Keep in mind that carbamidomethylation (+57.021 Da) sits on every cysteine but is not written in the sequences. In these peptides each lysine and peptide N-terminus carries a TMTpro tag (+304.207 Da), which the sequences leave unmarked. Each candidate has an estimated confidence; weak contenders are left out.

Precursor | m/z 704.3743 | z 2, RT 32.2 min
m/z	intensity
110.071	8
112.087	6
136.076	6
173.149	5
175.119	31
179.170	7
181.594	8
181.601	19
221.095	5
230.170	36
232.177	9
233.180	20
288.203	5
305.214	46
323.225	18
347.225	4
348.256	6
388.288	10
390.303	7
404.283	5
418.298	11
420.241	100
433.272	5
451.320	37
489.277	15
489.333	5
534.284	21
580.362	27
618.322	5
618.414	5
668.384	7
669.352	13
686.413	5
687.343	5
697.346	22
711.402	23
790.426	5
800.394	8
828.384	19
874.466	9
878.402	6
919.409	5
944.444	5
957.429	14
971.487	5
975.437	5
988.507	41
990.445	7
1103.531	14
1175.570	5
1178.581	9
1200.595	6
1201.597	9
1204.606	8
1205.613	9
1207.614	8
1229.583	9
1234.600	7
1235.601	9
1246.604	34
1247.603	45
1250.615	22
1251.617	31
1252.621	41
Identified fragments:
175.119	y1 +R
288.203	y2 +L
489.277	y4 +SN
618.322	y5 +E
919.409	y8 +GES[Formyl]
990.445	y9 +A
418.298	b1 +L
489.333	b2 +A
790.426	b5 +GES[Formyl]
390.303	a1
112.087	imm. R-NH3
305.214	whole tag
Top candidate: LAGES[Formyl]ESNLR [0.65]

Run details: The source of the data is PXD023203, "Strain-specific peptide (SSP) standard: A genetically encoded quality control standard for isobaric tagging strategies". Origin (species): Mus musculus. Conditions of this sample: material: liver; mixed channels: liver from 8 mouse strains (129S1/SvImJ, A/J, C57BL/6J, CAST/EiJ, NOD/ShiLtJ, NZO/HlLtJ, PWK/PhJ, WSB/EiJ). Enzyme: trypsin. Spectra were recorded on Orbitrap Eclipse using HCD fragmentation.